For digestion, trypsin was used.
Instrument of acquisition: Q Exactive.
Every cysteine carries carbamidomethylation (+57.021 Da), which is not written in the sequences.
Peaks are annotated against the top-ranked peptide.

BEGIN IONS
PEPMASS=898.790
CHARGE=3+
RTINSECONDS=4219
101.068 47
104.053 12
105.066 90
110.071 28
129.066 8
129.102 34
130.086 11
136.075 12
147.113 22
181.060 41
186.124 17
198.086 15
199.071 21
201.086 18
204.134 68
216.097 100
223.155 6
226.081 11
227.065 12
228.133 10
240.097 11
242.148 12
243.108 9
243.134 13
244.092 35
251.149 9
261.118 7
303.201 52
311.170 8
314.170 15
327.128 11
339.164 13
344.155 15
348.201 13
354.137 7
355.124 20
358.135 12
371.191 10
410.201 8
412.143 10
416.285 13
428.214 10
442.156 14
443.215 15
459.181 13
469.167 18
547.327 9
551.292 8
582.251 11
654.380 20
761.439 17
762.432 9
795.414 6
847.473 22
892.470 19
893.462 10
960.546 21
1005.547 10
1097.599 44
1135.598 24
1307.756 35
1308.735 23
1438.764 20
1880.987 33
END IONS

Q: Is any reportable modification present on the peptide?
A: No modifications to list.

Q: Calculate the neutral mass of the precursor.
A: From (m/z − 1.00728) × 3 we get 2693.348 Da.

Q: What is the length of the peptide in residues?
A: 25 amino acid residues.

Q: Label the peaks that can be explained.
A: 147.113 y1, 204.134 y2, 303.201 y3, 416.285 y4, 547.327 y5, 847.473 y8, 960.546 y9, 1097.599 y10, 1307.756 y12, 654.380 y12 2+, 1438.764 y13, 1880.987 y17, 216.097 b2, 344.155 b3, 459.181 b4, 129.102 y1-H2O, 130.086 y1-NH3, 186.124 y2-H2O, 198.086 b2-H2O, 199.071 b2-NH3, 327.128 b3-NH3, 442.156 b4-NH3, 201.086 internal-AE, 223.155 internal-IH-CO, 228.133 internal-GGI, 242.148 internal-GIA, 243.108 internal-QGG, 243.134 internal-EI, 244.092 internal-QD, 251.149 internal-IH, 314.170 internal-IAE, 348.201 internal-PIH, 358.135 internal-DQGG, 371.191 internal-GIAE, 443.215 internal-AEIE, 104.053 Imm-M, 110.071 Imm-H

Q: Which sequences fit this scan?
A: SQQDQGGIAEIEMPIHISNVMIVGK
Certainty: very strong

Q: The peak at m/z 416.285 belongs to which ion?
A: Peak at m/z 416.285, assigned y4: the last 4 residues (IVGK), charge 1+.

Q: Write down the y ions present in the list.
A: y1, y2, y3, y4, y5, y8, y9, y10, y12, y13 and y17.

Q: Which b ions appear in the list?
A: b2, b3 and b4.